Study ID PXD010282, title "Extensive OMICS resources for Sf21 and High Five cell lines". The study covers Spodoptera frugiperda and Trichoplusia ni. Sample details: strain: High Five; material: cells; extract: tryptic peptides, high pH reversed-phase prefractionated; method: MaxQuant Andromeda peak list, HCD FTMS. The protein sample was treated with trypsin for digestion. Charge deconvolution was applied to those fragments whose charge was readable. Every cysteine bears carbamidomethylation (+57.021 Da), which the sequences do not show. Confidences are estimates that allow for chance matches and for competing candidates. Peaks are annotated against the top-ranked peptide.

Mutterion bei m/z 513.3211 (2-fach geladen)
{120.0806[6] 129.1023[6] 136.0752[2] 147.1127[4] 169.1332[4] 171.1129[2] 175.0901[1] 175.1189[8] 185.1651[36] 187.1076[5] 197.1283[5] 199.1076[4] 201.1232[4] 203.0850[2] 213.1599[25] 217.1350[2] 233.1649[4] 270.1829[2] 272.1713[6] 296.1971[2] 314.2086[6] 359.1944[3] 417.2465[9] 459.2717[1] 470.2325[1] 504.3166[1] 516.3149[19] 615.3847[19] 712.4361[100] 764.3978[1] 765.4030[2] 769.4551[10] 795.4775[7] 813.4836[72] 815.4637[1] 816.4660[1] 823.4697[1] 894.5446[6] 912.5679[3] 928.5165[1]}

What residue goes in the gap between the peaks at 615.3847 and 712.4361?
Observed 97.0514, residue mass 97.0528, matched to proline (P).

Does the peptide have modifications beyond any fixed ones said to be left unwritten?
Yes, specifically deamidation on Q8.

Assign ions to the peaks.
int. PV-28 at 169.1332, int. TP-28 at 171.1129, y1 at 175.1189, a2 at 185.1651, int. PV at 197.1283, int. TP at 199.1076, int. VT at 201.1232, b2 at 213.1599, b3-18 at 296.1971, b3 at 314.2086, y3 at 417.2465, parent-18^2+ at 504.3166, y4 at 516.3149, y5 at 615.3847, y6 at 712.4361, y7-18 at 795.4775, y7 at 813.4836, y8-18 at 894.5446

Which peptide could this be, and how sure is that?
LVTPVVLQ[Deamidated]R (98%)